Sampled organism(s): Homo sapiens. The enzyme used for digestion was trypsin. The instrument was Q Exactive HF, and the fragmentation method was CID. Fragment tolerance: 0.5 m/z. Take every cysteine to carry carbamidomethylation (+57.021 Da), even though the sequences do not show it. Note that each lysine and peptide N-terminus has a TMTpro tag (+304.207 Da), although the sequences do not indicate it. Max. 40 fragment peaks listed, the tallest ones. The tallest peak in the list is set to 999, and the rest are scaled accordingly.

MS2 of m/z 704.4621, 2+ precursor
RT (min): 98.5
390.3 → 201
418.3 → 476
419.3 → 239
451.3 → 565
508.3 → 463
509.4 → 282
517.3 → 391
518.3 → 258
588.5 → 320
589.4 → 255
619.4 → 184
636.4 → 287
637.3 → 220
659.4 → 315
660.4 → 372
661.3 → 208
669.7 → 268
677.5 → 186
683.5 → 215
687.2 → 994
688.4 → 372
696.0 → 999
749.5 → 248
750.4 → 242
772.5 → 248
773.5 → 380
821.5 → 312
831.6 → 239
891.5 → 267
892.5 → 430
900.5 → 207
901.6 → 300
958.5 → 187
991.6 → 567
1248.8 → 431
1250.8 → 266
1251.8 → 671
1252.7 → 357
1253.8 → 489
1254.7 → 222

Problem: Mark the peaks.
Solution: a1 = 390.3 | b1 = 418.3 | y1 = 451.3 | y2 = 508.3 | b2 = 517.3 | b3 = 588.5 | y3-NH3 = 619.4 | y3 = 636.4 | b4 = 659.4 | y4 = 749.5 | b5 = 772.5 | y6 = 891.5 | b6 = 900.5

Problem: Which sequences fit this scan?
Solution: {"LVAALQGK": "confident"}